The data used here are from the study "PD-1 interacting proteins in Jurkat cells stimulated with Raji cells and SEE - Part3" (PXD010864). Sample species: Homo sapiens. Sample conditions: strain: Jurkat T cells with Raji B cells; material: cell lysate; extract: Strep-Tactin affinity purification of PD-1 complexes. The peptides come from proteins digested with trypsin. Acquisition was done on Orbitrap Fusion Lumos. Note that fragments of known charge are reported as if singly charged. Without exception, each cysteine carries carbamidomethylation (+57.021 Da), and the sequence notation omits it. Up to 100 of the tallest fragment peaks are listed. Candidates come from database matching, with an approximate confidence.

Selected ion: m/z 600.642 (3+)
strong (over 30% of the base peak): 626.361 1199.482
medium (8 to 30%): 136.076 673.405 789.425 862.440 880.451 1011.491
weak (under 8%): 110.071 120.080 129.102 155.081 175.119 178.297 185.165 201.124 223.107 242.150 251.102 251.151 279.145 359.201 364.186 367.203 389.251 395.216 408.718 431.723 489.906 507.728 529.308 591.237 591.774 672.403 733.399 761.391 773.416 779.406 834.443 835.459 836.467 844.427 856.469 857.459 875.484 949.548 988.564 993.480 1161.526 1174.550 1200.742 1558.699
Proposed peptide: HIVLS[Formyl]GGSTMYPGLPSR
Match confidence: 45%
Other possibilities: HIVLSGGS[Formyl]TMYPGLPSR - 45%
Protein match: Actin-related protein 2 (ACTR2, P61160)
Protein's organism: Homo sapiens
Annotated peaks for the first candidate: y6 (626.361), immonium Y (136.076), y7 (789.425), b10 (1011.491), b9-H2O (862.440), b9 (880.451), y5 (529.308), y3 (359.201), b10-H2O (993.480), b11 (1174.550), y1 (175.119), b9-H2O^2 (431.723), y7^2 (395.216), b8 (779.406), int PG (155.081), immonium H (110.071), b8-H2O (761.391), b2 (251.151)